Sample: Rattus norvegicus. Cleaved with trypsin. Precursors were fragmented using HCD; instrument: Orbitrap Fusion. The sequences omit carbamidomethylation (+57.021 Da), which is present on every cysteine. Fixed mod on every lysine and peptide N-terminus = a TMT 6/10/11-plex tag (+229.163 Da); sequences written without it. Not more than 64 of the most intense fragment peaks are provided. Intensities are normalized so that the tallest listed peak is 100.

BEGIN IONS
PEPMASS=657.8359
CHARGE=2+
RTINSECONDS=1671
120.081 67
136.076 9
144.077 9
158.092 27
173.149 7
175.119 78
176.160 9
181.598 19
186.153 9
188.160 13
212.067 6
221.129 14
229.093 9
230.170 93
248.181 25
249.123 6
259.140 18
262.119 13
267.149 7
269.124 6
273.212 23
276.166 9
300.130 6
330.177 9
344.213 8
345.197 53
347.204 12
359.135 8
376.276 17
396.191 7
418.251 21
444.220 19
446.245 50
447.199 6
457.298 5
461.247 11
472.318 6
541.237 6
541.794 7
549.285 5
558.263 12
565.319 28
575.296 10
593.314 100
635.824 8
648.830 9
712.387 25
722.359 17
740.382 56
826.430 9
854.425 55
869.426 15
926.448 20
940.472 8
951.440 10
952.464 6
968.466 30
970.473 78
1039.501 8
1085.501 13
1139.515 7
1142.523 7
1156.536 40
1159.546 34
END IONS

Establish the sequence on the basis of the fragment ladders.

Neutral mass 1313.657 Da (precursor m/z 657.8359, 2+).

For the y series, read from the C-terminus and start from water plus a proton (19.018):
y1 175.119: +156.101 = R
y2 276.166: +101.047 = T
y3 347.204: +71.038 = A
y4 461.247: +114.043 = N
y6 722.359: +261.112 = possibly F + N
y7 869.426: +147.067 = F
y8 970.473: +101.047 = T
From: last y ion; to: whole peptide (MH+); difference: 344.19 = D with the terminal +229.16

Stepping through the b ions from the N-terminus, beginning from a proton (1.007):
b1 345.197: +344.190 = D with the terminal +229.16
b2 446.245: +101.048 = T
b3 593.314: +147.069 = F
b4 740.382: +147.068 = F
b5 854.425: +114.043 = N
b6 968.466: +114.041 = N
b7 1039.501: +71.035 = A
Subtract the last b ion from the whole peptide (MH+, less water): 257.15 = possibly R + T

For the matched peptide, DTFFNNATR, the calculated mass is 1313.657 Da.

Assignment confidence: firm
Fragment assignments:
mz,ion
175.119,y1 +R
276.166,y2 +T
347.204,y3 +A
461.247,y4 +N
722.359,y6 +FN
869.426,y7 +F
970.473,y8 +T
345.197,b1 +D
446.245,b2 +T
593.314,b3 +F
740.382,b4 +F
854.425,b5 +N
968.466,b6 +N
1039.501,b7 +A
158.092,y1-NH3
259.140,y2-NH3
330.177,y3-NH3
444.220,y4-NH3
558.263,y5-NH3
952.464,y8-H2O
951.440,b6-NH3
418.251,a2
565.319,a3
712.387,a4
826.430,a5
940.472,a6
648.830,prec-H2O^2
221.129,int TF-CO
229.093,int NN
249.123,int TF
262.119,int FN
300.130,int NNA
396.191,int TFF
447.199,int FNNA
120.081,F immonium
230.170,cleaved tag